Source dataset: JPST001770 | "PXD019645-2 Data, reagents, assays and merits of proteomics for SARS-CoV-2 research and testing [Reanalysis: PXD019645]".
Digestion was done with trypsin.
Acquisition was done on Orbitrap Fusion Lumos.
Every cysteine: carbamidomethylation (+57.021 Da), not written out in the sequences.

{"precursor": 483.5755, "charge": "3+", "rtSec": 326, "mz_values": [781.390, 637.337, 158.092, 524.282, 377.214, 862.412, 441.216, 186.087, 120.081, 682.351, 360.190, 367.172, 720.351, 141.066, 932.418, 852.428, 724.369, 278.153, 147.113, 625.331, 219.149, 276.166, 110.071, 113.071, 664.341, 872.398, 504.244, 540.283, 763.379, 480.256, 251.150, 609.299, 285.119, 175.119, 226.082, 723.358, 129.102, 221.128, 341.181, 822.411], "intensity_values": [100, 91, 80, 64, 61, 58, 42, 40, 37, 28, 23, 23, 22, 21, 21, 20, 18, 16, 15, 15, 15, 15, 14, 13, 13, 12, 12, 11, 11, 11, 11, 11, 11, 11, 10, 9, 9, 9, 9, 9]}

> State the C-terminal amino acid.
R, that is, arginine.

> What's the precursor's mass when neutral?
By the relation M = (m/z − 1.00728) × 3, M is 1447.705 Da.

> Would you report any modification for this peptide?
The answer is no.

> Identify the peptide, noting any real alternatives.
  TQHLEGTGTFTTR	secure

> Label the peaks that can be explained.
175.119 (y1); 276.166 (y2); 377.214 (y3); 524.282 (y4); 625.331 (y5); 682.351 (y6); 367.172 (b3); 480.256 (b4); 609.299 (b5); 158.092 (y1-NH3); 360.190 (y3-NH3); 664.341 (y6-H2O); 822.411 (y8-H2O); 251.150 (int. HL); 110.071 (immonium H); 120.081 (immonium F)

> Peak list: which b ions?
b3, b4 and b5.

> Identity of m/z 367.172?
The m/z 367.172 peak is b3, meaning the first 3 residues (TQH), charge 1+.

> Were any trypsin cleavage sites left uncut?
Missed cleavages: none.